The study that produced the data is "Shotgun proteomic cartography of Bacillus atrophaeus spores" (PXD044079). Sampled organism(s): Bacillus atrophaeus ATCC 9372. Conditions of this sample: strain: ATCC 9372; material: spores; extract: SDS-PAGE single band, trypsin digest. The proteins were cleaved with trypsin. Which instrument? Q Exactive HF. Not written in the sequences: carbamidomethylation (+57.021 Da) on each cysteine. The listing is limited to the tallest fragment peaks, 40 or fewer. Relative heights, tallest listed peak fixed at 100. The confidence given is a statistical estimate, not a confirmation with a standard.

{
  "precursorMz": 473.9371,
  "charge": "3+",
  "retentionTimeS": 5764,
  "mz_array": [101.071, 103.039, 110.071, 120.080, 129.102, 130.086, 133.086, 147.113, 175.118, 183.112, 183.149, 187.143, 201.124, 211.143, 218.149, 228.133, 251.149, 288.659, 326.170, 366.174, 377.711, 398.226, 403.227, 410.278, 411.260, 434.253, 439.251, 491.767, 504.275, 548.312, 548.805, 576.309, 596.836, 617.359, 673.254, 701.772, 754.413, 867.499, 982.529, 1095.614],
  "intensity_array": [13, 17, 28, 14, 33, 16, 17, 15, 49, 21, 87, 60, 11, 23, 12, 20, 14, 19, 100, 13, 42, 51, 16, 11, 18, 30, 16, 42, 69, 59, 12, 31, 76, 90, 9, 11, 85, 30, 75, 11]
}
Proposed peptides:
1. AGVPIDIHLTLDR | 99%
PTMs: none
Chemical formula: C63H106N18O19
Calculated mass: 1418.7882 Da
Matched intensity: 78%
Bonds covered: 9 of 12
Source protein: 6-phospho-beta-glucosidase (BATR1942_17235, A0ABM5M2X5)
Protein positions: 62-74
Species: Bacillus atrophaeus
Observed mass: 1418.789 Da
Stretches of unproven order: A1-V3, L11-D12
Annotation: 175.118 (y1), 403.227 (y3), 504.275 (y4), 617.359 (y5), 754.413 (y6), 377.711 (y6++), 867.499 (y7), 434.253 (y7++), 982.529 (y8), 491.767 (y8++), 1095.614 (y9), 548.312 (y9++), 596.836 (y10++), 398.226 (y10+++), 228.133 (b3), 101.071 (a2), 183.149 (internal-PI-CO), 211.143 (internal-PI), 251.149 (internal-IH), 326.170 (internal-PID), 366.174 (internal-DIH), 439.251 (internal-PIDI), 576.309 (internal-PIDIH), 110.071 (Imm-H)